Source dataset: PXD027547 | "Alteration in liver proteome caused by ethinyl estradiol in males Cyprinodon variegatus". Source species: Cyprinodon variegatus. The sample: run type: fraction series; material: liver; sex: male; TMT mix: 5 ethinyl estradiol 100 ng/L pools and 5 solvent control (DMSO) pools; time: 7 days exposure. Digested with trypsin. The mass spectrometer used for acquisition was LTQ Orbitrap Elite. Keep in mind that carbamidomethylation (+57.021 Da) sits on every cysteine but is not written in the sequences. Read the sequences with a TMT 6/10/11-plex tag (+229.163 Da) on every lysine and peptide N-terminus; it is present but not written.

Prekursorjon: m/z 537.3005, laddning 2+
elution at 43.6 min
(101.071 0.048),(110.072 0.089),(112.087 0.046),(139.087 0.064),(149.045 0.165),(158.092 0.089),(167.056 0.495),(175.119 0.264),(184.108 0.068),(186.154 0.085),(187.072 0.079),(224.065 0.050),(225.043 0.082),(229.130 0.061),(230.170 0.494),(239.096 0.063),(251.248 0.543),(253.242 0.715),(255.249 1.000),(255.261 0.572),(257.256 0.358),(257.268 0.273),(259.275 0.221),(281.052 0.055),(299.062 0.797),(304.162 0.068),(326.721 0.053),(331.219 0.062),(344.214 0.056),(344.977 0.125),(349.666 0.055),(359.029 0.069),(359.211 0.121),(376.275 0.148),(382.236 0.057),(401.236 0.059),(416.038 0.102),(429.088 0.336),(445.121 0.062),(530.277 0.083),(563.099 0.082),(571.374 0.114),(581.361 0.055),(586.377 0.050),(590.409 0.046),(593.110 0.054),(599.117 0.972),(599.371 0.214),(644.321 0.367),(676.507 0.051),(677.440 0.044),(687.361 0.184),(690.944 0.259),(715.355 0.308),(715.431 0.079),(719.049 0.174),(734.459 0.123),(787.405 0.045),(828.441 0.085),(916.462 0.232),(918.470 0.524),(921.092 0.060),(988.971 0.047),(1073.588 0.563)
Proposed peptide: GGGENAIAR (confidence 0.90)
PTMs: only the fixed ones | Theoretical neutral mass: 1072.5828 Da | Error: +3.4 ppm | Bonds covered: 8 of 8 | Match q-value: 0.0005 | From protein: methylcrotonoyl-CoA carboxylase (A0A3Q2ED15) | Order not shown by the fragments: none
Peak identities: immonium R-NH3 = 112.087, y1-NH3 = 158.092, y1 = 175.119, y2-NH3 = 229.130, cleaved tag = 230.170, b2 = 344.214, b3 = 401.236, b4 = 530.277, b5 = 644.321, a6 = 687.361, b6 = 715.355, y8 = 787.405, b7 = 828.441, prec = 1073.588